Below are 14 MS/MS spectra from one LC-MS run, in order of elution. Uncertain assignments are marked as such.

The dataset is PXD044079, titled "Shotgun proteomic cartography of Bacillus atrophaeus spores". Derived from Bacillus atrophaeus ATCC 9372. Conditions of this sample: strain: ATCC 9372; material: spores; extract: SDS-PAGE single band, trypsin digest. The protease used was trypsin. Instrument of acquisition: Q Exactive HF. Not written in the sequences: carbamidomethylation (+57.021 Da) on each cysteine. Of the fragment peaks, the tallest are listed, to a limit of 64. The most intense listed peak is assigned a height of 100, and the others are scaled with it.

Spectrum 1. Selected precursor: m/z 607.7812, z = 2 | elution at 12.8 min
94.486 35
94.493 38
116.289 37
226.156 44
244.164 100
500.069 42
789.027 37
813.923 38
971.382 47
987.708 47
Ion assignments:
226.16: y2-H2O+
244.16: y2+
971.38: b8+
Assignment: DFDRGENHPK
Conf.: about even, 60%

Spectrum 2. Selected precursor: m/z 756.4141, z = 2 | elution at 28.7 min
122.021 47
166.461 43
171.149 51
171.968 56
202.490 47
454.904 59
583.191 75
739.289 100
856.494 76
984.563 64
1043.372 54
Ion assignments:
171.15: a2+
856.49: y8+
984.56: y9+
Assignment: VVEEAQGSKAPIQR
Conf.: about even, 60%

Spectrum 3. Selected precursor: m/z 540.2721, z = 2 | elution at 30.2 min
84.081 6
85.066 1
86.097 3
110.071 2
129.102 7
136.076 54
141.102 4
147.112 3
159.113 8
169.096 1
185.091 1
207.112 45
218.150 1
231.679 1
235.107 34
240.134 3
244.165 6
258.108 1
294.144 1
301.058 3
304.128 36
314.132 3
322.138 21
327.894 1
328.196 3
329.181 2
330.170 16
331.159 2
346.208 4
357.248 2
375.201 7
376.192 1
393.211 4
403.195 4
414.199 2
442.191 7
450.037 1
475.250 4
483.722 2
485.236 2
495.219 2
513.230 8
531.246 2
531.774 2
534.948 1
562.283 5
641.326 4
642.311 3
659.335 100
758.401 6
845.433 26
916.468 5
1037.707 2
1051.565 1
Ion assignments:
84.08: Imm-K-NH3
129.10: y1-H2O+
136.08: Imm-Y
147.11: y1+
185.09: PS internal
207.11: a2+
218.15: y2+
235.11: b2+
258.11: EQ internal
294.14: a3+
304.13: b3-H2O+
314.13: PSE internal
322.14: b3+
328.20: y3-H2O+
329.18: y3-NH3+
330.17: y6++
346.21: y3+
403.20: b4-H2O+
442.19: PSEQ internal
475.25: y4+
513.23: PSEQA internal
562.28: y5+
641.33: y6-H2O+
642.31: y6-NH3+
659.34: y6+
758.40: y7+
845.43: y8+
916.47: y9+
Assignment: YASVPSEQAK
Conf.: almost certain, 99%

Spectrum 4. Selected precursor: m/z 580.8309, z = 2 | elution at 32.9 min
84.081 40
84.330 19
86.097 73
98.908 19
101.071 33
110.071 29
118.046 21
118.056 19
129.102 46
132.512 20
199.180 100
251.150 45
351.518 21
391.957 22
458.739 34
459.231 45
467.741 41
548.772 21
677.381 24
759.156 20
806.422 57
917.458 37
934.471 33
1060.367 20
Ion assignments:
84.08: Imm-K-NH3
86.10: Imm-L/I
101.07: Imm-Q
129.10: y1-H2O+
199.18: a2+
458.74: y8-H2O++
459.23: y8-NH3++
467.74: y8++
677.38: y6+
806.42: y7+
917.46: y8-NH3+
934.47: y8+
Assignment: LLQESIDKSK
Conf.: highly likely, 90%

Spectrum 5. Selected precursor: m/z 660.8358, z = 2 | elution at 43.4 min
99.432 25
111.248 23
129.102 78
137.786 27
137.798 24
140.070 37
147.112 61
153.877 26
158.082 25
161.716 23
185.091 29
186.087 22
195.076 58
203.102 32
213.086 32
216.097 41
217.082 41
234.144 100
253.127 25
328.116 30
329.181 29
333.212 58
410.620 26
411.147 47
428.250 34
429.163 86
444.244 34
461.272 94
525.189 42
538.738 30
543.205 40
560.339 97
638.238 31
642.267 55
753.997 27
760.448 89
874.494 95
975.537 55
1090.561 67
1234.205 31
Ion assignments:
129.10: y1-H2O+
147.11: y1+
203.10: a2+
213.09: b2-H2O+
216.10: TN internal
217.08: TD internal
234.14: y2+
328.12: b3-H2O+
329.18: TVQ internal
333.21: y3+
428.25: VTVQ internal
429.16: b4-H2O+
444.24: y4-NH3+
461.27: y4+
543.21: b5-H2O+
560.34: y5+
642.27: b6-H2O+
760.45: y7+
874.49: y8+
975.54: y9+
1090.56: y10+
Assignment: ETDTNVTVQVSK
Conf.: almost certain, 99%

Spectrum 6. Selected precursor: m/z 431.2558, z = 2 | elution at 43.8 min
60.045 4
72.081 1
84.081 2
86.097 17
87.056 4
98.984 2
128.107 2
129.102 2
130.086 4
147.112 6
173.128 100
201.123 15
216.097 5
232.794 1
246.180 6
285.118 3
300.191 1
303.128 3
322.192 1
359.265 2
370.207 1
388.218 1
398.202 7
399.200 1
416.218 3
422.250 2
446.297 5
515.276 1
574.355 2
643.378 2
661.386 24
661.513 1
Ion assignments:
60.05: a1+
72.08: Imm-V
84.08: Imm-K-NH3
86.10: Imm-L/I
129.10: y1-H2O+
130.09: y1-NH3+
147.11: y1+
173.13: a2+
201.12: b2+
216.10: SQ internal
246.18: y2+
285.12: SQS-H2O internal
300.19: SLV internal
303.13: SQS internal
322.19: y6-H2O++
359.27: y3+
388.22: a4+
398.20: b4-H2O+
416.22: b4+
422.25: precursor-H2O++
446.30: y4+
574.36: y5+
643.38: y6-H2O+
661.39: y6+
Assignment: SLSQSLVK
Conf.: almost certain, 99%

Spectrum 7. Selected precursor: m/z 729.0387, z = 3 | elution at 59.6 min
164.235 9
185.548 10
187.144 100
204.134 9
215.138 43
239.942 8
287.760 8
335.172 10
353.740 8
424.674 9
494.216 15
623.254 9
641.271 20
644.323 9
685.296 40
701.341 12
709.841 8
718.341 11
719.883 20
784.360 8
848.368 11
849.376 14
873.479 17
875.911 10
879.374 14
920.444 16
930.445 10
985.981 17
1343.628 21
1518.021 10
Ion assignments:
187.14: a2+
204.13: y2+
215.14: b2+
335.17: y3+
644.32: y6+
701.34: y7+
848.37: y8+
920.44: y17-H2O++
985.98: y18++
1343.63: y13+
Assignment: TIIEQEKPDAVIM[+15.9949]GHTAMGK
Conf.: highly likely, 90%

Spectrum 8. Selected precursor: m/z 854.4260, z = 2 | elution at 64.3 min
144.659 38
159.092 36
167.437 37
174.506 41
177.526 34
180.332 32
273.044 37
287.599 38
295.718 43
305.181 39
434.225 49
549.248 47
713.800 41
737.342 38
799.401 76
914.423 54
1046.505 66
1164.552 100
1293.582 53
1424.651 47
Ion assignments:
305.18: y3+
434.23: y4+
549.25: y5+
799.40: y7+
914.42: y8+
1046.51: b9+
1164.55: y10+
1293.58: y11+
1424.65: y12+
Assignment: VAIMEHLDHIDESAK
Conf.: almost certain, 99%

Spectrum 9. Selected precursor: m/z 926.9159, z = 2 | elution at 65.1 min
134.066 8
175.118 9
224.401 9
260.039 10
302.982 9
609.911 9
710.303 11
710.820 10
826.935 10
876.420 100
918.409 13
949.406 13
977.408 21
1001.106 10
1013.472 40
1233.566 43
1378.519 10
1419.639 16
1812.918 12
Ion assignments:
175.12: y1+
876.42: y7+
918.41: precursor-NH3++
949.41: a9+
977.41: b9+
1013.47: y8+
1233.57: y10+
1419.64: y11+
Assignment: TSSSAWGYHPQEFAER
Conf.: highly likely, 90%

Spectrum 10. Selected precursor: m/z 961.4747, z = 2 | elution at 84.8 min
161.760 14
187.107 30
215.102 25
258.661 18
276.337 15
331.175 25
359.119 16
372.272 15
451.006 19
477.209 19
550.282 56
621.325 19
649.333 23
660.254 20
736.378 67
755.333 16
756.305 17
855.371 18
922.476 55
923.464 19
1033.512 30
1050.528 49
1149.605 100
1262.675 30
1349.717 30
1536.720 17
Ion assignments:
187.11: a2+
215.10: b2+
359.12: EDN internal
550.28: y5+
660.25: b6+
736.38: y7+
755.33: b7-H2O+
756.31: b7-NH3+
855.37: b8-NH3+
922.48: y9+
1033.51: y10-NH3+
1050.53: y10+
1149.61: y11+
1262.68: y12+
1349.72: y13+
Assignment: DVEDNSIVQSVSVTSSQK
Conf.: highly likely, 90%

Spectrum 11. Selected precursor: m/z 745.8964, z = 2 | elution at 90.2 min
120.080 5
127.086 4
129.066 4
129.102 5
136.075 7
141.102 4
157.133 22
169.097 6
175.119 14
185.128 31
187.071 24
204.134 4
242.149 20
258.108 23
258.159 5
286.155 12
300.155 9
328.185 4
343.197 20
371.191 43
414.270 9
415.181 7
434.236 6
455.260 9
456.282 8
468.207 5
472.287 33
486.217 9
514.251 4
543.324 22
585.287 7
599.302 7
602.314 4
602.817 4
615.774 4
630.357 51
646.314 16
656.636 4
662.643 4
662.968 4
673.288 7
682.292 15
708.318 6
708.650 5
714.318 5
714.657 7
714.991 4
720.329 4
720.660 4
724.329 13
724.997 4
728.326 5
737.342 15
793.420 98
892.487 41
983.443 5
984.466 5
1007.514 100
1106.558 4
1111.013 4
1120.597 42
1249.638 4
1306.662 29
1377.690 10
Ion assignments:
129.07: AG internal
136.08: Imm-Y
141.10: AP-CO internal
157.13: a2+
169.10: AP internal
175.12: y1+
185.13: b2+
187.07: GE internal
242.15: b3+
258.11: AGE internal
300.16: GEI internal
328.19: IDV internal
343.20: a4+
371.19: b4+
415.18: GEID internal
455.26: y4-NH3+
472.29: y4+
543.32: y5+
599.30: b6+
630.36: y6+
793.42: y7+
892.49: y8+
1007.51: y9+
1120.60: y10+
1249.64: y11+
1306.66: y12+
1377.69: y13+
Assignment: IAGEIDVYSAPSLR
Conf.: almost certain, 99%

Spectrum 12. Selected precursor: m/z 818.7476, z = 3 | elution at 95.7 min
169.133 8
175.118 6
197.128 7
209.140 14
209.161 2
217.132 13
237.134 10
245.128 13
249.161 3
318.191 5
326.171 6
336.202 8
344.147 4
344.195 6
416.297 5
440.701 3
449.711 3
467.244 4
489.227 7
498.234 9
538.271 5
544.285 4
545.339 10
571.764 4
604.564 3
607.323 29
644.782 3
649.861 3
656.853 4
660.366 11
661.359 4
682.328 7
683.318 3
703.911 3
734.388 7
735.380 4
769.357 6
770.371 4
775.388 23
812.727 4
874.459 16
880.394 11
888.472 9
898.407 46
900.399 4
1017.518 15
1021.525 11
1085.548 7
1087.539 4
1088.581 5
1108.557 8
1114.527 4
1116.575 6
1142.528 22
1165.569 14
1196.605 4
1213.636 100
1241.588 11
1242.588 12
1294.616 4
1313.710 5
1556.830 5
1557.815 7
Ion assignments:
169.13: VP-CO internal
197.13: VP internal
209.14: a2+
217.13: PF-CO internal
237.13: b2+
245.13: PF internal
318.19: b3-H2O+
326.17: PVE internal
336.20: b3+
344.15: LDD internal
344.20: PFV internal
416.30: y3+
440.70: b9-H2O++
449.71: b9++
467.24: b4+
489.23: b10-H2O++
498.23: b10++
545.34: y4+
571.76: b11++
607.32: y10++
656.85: y11++
660.37: y5+
682.33: b7+
769.36: b8+
775.39: y6+
880.39: b9-H2O+
888.47: y7+
898.41: b9+
1017.52: y8+
1114.53: a11+
1116.58: y9+
1142.53: b11+
1196.61: y10-NH3+
1213.64: y10+
1241.59: b12+
1242.59: b12+ isotope
1556.83: y13+
Assignment: HVVMGTGSEPFVPVELDDELRK
Conf.: almost certain, 99%

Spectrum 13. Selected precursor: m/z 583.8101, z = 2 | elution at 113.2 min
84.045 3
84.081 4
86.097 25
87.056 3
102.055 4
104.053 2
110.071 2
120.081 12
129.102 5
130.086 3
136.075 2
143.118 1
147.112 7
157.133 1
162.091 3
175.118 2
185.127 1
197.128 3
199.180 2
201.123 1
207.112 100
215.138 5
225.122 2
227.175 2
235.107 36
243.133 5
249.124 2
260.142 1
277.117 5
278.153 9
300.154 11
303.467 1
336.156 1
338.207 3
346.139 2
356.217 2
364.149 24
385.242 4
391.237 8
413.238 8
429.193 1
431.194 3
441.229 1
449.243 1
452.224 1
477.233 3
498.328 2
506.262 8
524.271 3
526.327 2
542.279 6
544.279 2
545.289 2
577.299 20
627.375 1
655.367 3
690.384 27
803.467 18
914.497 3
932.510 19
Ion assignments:
84.05: Imm-E-H2O
84.08: Imm-K-NH3
86.10: Imm-L/I
102.06: Imm-E
104.05: Imm-M
120.08: Imm-F
129.10: y1-H2O+
130.09: y1-NH3+
147.11: y1+
157.13: IA-CO internal
185.13: IA internal
199.18: II-CO internal
207.11: a2+
215.14: EI-CO internal
225.12: EI-H2O internal
227.18: II internal
235.11: b2+
243.13: EI internal
249.12: FE-CO internal
260.14: y2-H2O+
277.12: FE internal
278.15: y2+
300.15: IAD internal
336.16: a3+
338.21: EII-H2O internal
346.14: b3-H2O+
356.22: EII internal
364.15: b3+
391.24: y3+
413.24: IIAD internal
431.19: ADIM internal
477.23: b4+
506.26: y4+
577.30: y5+
690.38: y6+
803.47: y7+
914.50: y8-H2O+
932.51: y8+
Assignment: SFEIIADIMK
Conf.: almost certain, 99%

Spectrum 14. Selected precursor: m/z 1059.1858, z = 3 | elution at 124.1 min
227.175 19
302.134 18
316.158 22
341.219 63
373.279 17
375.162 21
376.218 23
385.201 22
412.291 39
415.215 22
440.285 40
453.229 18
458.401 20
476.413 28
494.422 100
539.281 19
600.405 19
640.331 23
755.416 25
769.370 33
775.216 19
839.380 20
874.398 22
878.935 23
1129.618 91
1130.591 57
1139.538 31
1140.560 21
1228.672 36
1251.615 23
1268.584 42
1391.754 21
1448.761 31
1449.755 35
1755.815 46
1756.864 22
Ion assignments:
302.13: b3+
341.22: LIN internal
375.16: PYN internal
376.22: y3+
415.22: b4+
539.28: y4+
640.33: y5+
755.42: b7+
769.37: y6+
1139.54: y9+
1268.58: y10+
1755.82: y14+
Assignment: VSDLINIMYEELPYNLEEQLETYTQK
Conf.: highly likely, 90%